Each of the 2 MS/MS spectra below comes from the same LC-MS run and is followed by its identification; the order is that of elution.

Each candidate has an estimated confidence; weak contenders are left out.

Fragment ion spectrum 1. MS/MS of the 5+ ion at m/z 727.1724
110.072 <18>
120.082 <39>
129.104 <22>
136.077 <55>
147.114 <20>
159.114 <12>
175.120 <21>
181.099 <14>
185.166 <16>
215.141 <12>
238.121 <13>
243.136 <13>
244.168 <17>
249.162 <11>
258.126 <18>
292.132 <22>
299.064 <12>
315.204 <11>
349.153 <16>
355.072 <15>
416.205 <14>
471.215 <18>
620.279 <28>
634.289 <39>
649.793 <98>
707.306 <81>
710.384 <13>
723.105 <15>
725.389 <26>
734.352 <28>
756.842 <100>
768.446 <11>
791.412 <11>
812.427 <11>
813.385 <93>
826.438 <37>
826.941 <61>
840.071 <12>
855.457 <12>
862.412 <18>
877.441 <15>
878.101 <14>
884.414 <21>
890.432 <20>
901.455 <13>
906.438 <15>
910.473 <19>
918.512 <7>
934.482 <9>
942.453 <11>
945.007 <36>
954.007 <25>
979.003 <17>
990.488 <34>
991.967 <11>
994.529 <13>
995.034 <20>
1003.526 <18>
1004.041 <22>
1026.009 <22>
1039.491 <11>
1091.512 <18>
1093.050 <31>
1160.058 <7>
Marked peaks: 175.120 = y1+ | 942.453 = y15++ | 840.071 = y21+++ | 901.455 = y23+++ | 934.482 = y24+++ | 292.132 = b2+ | 349.153 = b3+ | 734.352 = b7+ | 416.205 = b8++ | 725.389 = b14++ | 826.438 = b16++ | 910.473 = b18++ | 954.007 = b19++ | 1003.526 = b20++ | 813.385 = b8-H2O+ | 945.007 = b19-H2O++ | 994.529 = b20-H2O++ | 995.034 = b20-NH3++ | 110.072 = imm. H | 136.077 = imm. Y | 826.941 = b16++ isotope
Putative peptide: YQGKADAPVALVVHMAPASVLVDSRYQQWM(+15.99)ER
Confidence: 0.90
Calculated mass: 3630.8075 Da
Protein's organism: Homo sapiens

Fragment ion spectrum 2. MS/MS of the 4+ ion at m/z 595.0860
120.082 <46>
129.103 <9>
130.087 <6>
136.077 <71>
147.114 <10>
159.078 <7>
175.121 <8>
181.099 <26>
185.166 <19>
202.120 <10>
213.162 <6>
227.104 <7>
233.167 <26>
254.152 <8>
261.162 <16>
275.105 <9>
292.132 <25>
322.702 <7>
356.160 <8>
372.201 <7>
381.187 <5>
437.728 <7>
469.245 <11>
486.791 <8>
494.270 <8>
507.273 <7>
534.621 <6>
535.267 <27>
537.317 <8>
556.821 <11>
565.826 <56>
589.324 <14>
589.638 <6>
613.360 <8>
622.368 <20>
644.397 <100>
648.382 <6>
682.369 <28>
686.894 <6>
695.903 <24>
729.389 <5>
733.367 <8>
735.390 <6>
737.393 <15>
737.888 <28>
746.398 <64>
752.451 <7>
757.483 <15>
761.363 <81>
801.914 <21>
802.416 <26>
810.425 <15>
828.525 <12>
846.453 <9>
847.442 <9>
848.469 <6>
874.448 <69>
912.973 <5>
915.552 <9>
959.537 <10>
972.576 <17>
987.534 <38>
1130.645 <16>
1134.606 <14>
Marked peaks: 175.121 = y1+ | 644.397 = y5+ | 322.702 = y5++ | 757.483 = y6+ | 828.525 = y7+ | 915.552 = y8+ | 972.576 = y9+ | 486.791 = y9++ | 537.317 = y10++ | 1130.645 = y11+ | 565.826 = y11++ | 622.368 = y12++ | 695.903 = y13++ | 752.451 = y14++ | 372.201 = b3+ | 535.267 = b4+ | 761.363 = b6+ | 381.187 = b6++ | 874.448 = b7+ | 437.728 = b7++ | 987.534 = b8+ | 494.270 = b8++ | 1134.606 = b9+ | 556.821 = y11-H2O++ | 613.360 = y12-H2O++ | 686.894 = y13-H2O++ | 802.416 = b15-NH3++ | 507.273 = a4+ | 733.367 = a6+ | 846.453 = a7+ | 959.537 = a8+ | 159.078 = int(GT) | 227.104 = int(PE) | 233.167 = int(IF-CO) | 261.162 = int(IF) | 292.132 = int(QY) | 120.082 = imm. F | 136.077 = imm. Y
Putative peptide: RSQYPEIIFLGTGSAIPMKIR
Confidence: 0.99
Calculated mass: 2376.2988 Da
Protein's organism: Homo sapiens

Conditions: The analysed material came from Homo sapiens. Digest: trypsin. Fragmentation used: HCD.